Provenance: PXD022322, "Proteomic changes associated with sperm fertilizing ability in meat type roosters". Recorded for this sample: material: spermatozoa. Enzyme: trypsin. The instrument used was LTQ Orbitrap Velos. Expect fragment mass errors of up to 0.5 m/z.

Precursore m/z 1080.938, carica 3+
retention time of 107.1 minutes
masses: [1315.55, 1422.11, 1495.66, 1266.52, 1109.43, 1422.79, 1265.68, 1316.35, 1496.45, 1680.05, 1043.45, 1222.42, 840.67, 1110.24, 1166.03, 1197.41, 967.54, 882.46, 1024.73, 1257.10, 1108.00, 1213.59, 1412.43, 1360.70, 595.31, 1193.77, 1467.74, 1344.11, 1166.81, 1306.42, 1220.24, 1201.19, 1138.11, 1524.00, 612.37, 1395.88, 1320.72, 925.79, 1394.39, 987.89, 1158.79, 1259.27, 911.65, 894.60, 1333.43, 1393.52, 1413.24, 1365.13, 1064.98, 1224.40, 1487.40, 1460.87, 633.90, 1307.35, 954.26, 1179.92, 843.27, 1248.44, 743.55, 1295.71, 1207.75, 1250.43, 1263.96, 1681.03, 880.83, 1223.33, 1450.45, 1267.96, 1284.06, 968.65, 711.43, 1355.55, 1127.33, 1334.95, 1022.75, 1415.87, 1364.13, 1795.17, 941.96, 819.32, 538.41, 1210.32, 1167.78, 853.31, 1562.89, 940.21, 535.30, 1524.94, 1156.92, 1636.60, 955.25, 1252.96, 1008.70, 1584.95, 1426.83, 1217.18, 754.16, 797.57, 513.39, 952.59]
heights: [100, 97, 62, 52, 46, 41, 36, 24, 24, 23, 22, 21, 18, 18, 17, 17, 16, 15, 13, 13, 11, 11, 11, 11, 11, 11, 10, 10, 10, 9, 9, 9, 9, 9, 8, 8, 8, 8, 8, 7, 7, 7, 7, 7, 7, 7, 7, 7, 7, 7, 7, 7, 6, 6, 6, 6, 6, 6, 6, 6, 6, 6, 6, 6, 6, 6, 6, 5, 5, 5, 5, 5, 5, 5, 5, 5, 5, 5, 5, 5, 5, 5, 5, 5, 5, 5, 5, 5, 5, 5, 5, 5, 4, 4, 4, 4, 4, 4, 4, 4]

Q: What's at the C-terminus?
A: Arginine [R].

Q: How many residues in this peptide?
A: 29 residues in total.

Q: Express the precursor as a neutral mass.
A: By the relation M = (m/z − 1.00728) × 3, M is 3239.792 Da.

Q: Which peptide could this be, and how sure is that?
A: NHFGGVVSLIPIVLDGVKEWLSHTEKLPR [secure, 99%]

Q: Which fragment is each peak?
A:
* 595.31 = b6-17
* 612.37 = b6
* 711.43 = b7
* 743.55 = y6
* 840.67 = y14^2+
* 911.65 = b9
* 967.54 = y8
* 968.65 = y8 M+1
* 1024.73 = b10
* 1109.43 = y19^2+
* 1138.11 = b21^2+
* 1166.03 = y20^2+
* 1222.42 = y21^2+
* 1265.68 = y22^2+
* 1306.42 = y23-18^2+
* 1315.55 = y23^2+
* 1393.52 = y25^2+
* 1395.88 = y11
* 1422.11 = y26^2+
* 1495.66 = y27^2+
* 1524.00 = y12
* 1524.94 = y12 M+1
* 1680.05 = y14
* 1681.03 = y14 M+1
* 1795.17 = y15

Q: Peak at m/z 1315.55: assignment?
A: Peak at m/z 1315.55, assigned y23^2+: the last 23 residues (VSLIPIVLDGVKEWLSHTEKLPR), charge 2+.